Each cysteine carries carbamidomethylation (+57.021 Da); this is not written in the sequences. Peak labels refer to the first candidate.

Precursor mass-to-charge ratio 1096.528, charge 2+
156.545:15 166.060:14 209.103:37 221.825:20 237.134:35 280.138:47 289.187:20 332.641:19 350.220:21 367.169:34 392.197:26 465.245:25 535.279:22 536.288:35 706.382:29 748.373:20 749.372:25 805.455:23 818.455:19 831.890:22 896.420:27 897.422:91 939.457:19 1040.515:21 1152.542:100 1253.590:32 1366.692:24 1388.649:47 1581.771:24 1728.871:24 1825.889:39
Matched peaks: y8 897.422; y11 1152.542; y12 1253.590; y13 1366.692; y16 1581.771; y18 1825.889; b2 209.103; b3 280.138; b4 367.169; b10 939.457; b11 1040.515
Proposed peptide: AHASPFSGALTPSAPPGPEMNR
Est. probability: 90%
Share of listed intensity explained: 49%
Bond coverage: 8 of 21
Observed mass: 2191.041 Da
Order not shown by the fragments: A1-H2, P5-F6, S7-A9, P12-A14, P15-R22
Apparently also in the isolation window: VHLDIQVGEHANDYAEIAAK [z=2] - b2 237.134; y3 289.187; b3 350.220; b4 465.245; b6 706.382; b7 805.455; y13 1388.649

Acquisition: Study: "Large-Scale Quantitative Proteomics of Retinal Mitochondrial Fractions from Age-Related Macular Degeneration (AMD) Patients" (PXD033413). The sample originates from Homo sapiens. The sample: material: retinal pigment epithelium, organelle-enriched fraction; clinical group: early AMD (Minnesota Grading System stage 2). The enzyme used for digestion was trypsin. Measured on Orbitrap Fusion Lumos.